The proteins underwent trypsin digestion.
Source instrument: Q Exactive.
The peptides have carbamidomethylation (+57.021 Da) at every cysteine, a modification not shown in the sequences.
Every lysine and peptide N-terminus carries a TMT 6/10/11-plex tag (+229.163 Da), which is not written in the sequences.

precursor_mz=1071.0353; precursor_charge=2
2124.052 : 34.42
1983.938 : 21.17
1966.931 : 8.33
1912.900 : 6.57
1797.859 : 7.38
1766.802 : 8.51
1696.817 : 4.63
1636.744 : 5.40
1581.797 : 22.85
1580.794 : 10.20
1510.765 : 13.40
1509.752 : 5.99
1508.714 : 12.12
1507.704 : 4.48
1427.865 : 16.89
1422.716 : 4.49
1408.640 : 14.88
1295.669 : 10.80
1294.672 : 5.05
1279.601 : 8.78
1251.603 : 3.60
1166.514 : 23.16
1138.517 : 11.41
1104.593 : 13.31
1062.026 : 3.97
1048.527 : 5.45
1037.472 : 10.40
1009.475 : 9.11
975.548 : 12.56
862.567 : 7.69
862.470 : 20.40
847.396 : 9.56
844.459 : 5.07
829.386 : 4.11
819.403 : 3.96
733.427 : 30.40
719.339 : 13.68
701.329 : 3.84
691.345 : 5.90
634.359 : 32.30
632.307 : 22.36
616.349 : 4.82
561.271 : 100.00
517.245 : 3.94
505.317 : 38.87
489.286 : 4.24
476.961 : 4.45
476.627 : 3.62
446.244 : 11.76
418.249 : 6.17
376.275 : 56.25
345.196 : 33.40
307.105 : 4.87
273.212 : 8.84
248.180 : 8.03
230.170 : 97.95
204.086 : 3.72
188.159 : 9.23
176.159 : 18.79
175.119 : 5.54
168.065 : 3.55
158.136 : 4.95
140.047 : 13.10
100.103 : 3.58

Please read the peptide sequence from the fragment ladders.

Given a precursor m/z of 1071.0353 and a charge of 2+, the neutral mass equals 2140.056 Da.

y series, reading in from the C-terminus, initial value water plus a proton (19.018):
y1 376.275: +357.257 = K(+229.16)
y2 505.317: +129.042 = E
y3 634.359: +129.042 = E
y4 733.427: +99.068 = V
y5 862.470: +129.043 = E
y6 975.548: +113.078 = L/I
y7 1104.593: +129.045 = E
y8 1294.672: +190.079 = W(+3.99)
y9 1422.716: +128.044 = Q
y10 1509.752: +87.036 = S
y11 1580.794: +71.042 = A
The last y ion falls 560.27 short of MH+, which corresponds to a gap, left open

b ions in order from the N-terminus, measured from a proton (1.007):
b1 345.196: +344.189 = D with the terminal +229.16
b2 446.244: +101.048 = T
b3 561.271: +115.027 = D
b4 632.307: +71.036 = A
b5 719.339: +87.032 = S
b6 847.396: +128.057 = Q
b7 1037.472: +190.076 = W(+3.99)
b8 1166.514: +129.042 = E
b9 1279.601: +113.087 = L/I
b10 1408.640: +129.039 = E
b11 1507.704: +99.064 = V
b12 1636.744: +129.040 = E
Remaining mass between the last b ion and MH+ - H2O: 486.31 = a gap, perhaps E + K(+229.16)

We match the spectrum to DTDASQW[Trp->Kynurenin]EIEVEEK, calculated mass 2140.058 Da. The steps do not tell L from I, so the letters chosen there are not shown by the ladders.

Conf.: high
Peak labels: 230.170 is whole tag, 345.196 is b1, 376.275 is y1, 418.249 is a2, 446.244 is b2, 505.317 is y2, 561.271 is b3, 616.349 is y3-H2O, 632.307 is b4, 634.359 is y3, 691.345 is a5, 701.329 is b5-H2O, 719.339 is b5, 733.427 is y4, 819.403 is a6, 829.386 is b6-H2O, 844.459 is y5-H2O, 847.396 is b6, 862.470 is y5, 975.548 is y6, 1009.475 is a7, 1037.472 is b7, 1062.026 is p-H2O++, 1104.593 is y7, 1138.517 is a8, 1166.514 is b8, 1251.603 is a9, 1279.601 is b9, 1294.672 is y8, 1408.640 is b10, 1422.716 is y9, 1507.704 is b11, 1509.752 is y10, 1580.794 is y11, 1636.744 is b12